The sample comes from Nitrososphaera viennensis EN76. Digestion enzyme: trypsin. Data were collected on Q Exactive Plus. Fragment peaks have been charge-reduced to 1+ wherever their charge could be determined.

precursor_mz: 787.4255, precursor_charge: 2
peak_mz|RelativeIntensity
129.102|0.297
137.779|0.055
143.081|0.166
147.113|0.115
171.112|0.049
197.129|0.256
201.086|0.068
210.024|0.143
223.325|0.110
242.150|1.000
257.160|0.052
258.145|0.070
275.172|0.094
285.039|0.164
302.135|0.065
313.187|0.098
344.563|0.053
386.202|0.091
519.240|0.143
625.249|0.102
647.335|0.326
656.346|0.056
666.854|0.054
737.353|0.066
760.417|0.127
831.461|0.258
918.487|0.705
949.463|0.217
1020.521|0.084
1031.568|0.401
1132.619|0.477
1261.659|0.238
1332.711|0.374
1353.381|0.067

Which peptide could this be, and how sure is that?
AAVAETLSAIKDEQK, 0.99

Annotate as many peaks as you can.
129.102: y(1)-H2O+; 143.081: b(2)+; 147.113: y(1)+; 171.112: internal AV; 201.086: internal AE; 242.150: b(3)+; 257.160: y(2)-H2O+; 258.145: y(2)-NH3+; 275.172: y(2)+; 302.135: internal AET; 313.187: b(4)+; 386.202: y(3)-H2O+; 519.240: y(4)+; 647.335: y(5)+; 666.854: y(12)++; 760.417: y(6)+; 831.461: y(7)+; 918.487: y(8)+; 1031.568: y(9)+; 1132.619: y(10)+; 1261.659: y(11)+; 1332.711: y(12)+

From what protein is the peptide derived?
Putative Mg-chelatase subunit (NVIE_008220, A0A060HIB4), residues 490 to 504.